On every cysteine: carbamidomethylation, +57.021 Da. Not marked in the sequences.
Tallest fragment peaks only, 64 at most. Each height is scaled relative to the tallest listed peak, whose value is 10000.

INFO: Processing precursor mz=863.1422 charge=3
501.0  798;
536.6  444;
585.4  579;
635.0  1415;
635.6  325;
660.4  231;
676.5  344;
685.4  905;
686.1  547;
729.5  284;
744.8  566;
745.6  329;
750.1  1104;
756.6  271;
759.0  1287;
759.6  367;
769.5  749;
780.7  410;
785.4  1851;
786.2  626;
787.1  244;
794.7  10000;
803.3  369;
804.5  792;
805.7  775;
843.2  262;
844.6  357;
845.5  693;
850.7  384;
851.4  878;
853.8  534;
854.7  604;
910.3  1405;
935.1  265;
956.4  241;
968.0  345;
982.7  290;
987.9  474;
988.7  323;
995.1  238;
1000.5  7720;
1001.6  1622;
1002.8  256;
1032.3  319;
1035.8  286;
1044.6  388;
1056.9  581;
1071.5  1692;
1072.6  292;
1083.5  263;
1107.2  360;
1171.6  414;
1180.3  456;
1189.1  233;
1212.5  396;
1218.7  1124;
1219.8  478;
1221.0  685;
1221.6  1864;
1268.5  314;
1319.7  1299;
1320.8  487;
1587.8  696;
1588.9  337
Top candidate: VETGILRPGM[+15.9949]VVTFAPVNITTEVK [likely]; else VETGILRP[+15.9949]GMVVTFAPVNITTEVK [unlikely]
Observed mass: 2586.405 Da
Fragment matches (best match): 794.7: b15^2 | 1000.5: y9 | 1221.6: b23^2 | 785.4: b15-H2O^2 | 1071.5: y10 | 1001.6: y9+i | 635.0: b12^2 | 910.3: y17^2 | 1319.7: y12 | 759.0: b14^2 | 1218.7: y11 | 750.1: b14-H2O^2 | 685.4: b13^2 | 804.5: y7 | 769.5: b7 | 1587.8: b15 | 1320.8: y12+i | 1219.8: y11+i | 987.9: y18^2 | 1180.3: y22^2 | 1044.6: y19^2 | 759.6: y14^2 | 1107.2: b21^2 | 1588.9: b15+i | 1072.6: y10+i | 660.4: y12^2

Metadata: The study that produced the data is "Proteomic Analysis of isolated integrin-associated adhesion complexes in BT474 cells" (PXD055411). The sample derives from Homo sapiens. Recorded for this sample: strain: BT474; material: isolated integrin-associated adhesion complexes. Tandem mass spectra were obtained on LTQ FT. Fragment m/z values are accurate only to about 0.5.